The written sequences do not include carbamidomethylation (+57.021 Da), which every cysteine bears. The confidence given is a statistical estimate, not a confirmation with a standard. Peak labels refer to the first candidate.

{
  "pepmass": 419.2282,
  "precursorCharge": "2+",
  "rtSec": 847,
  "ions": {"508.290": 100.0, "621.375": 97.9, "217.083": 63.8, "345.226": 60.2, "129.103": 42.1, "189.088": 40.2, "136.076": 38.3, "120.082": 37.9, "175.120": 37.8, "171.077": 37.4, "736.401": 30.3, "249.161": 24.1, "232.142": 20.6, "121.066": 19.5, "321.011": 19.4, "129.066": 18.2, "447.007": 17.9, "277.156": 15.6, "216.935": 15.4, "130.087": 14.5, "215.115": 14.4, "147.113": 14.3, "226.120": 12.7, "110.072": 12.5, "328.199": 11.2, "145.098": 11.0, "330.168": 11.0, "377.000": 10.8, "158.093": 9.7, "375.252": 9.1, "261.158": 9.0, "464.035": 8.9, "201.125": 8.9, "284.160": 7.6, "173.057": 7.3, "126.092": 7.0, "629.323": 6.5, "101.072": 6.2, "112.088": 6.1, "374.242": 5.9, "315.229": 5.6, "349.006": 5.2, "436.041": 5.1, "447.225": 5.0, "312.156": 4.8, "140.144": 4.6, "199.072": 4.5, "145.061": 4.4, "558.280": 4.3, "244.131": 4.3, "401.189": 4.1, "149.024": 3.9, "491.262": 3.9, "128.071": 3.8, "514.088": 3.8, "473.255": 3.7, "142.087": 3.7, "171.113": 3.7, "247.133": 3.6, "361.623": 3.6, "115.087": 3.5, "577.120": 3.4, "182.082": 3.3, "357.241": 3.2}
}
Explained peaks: 508.290 (y4), 621.375 (y5), 217.083 (b2), 345.226 (y3), 189.088 (a2), 136.076 (Imm-Y), 175.120 (y1), 736.401 (y6), 249.161 (int(LY-CO)), 232.142 (y2), 277.156 (int(LY)), 215.115 (y2-NH3), 328.199 (y3-NH3), 330.168 (b3), 158.093 (y1-NH3), 112.088 (Imm-R-NH3), 312.156 (b3-H2O), 199.072 (b2-H2O), 491.262 (y4-NH3), 171.113 (int(IG))
ID: TDLYIGR - firm
Theoretical neutral mass: 836.4392 Da
Error: +3.1 ppm
Matched intensity: 57%
Backbone bonds with an ion: 6 of 6
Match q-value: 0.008
Measured neutral mass: 836.442 Da

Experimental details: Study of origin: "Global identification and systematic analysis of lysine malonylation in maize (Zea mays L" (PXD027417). The sample was taken from Zea mays. Sample details: strain: Qingnong-11; material: young leaves; time: four-leaf stage; setting: greenhouse, 25 °C; extract: anti-malonyllysine antibody enrichment of tryptic peptides. The peptides result from digestion with trypsin. The mass spectrometer used was Q Exactive Plus, with HCD as the fragmentation method.